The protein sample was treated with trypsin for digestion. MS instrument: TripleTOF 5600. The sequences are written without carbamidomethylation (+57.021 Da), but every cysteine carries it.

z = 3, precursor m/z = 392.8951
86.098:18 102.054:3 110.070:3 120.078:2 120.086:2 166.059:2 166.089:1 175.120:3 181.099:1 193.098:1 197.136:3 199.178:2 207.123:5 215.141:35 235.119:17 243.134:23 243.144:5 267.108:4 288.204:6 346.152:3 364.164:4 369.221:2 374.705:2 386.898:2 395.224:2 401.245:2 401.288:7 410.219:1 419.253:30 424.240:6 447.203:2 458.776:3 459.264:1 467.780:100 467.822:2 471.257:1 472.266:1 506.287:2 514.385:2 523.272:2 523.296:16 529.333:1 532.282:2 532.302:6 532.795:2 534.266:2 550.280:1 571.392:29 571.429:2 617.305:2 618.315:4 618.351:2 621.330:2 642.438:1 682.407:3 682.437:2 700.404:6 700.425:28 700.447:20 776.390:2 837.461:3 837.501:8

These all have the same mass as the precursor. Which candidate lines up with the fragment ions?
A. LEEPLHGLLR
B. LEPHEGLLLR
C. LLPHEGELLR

B (LEPHEGLLLR). Matches among the b and y ions: 7 for A, 10 for B and 5 for C.

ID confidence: almost certain, 99%
Peaks accounted for: 175.12 (y1), 288.20 (y2), 401.29 (y3), 571.39 (y5), 837.50 (y7), 419.25 (y7²⁺), 467.78 (y8²⁺), 532.30 (y9²⁺), 243.13 (b2), 776.39 (b7), 682.44 (y6-H2O), 458.78 (y8-H2O²⁺), 459.26 (y8-NH3²⁺), 523.30 (y9-H2O²⁺), 215.14 (a2), 386.90 (precursor-H2O³⁺), 235.12 (PH internal), 267.11 (HE internal), 346.15 (EPH-H2O internal), 364.16 (EPH internal), 534.27 (PHEGL internal), 86.10 (imm(L/I)), 102.05 (imm(E)), 110.07 (imm(H))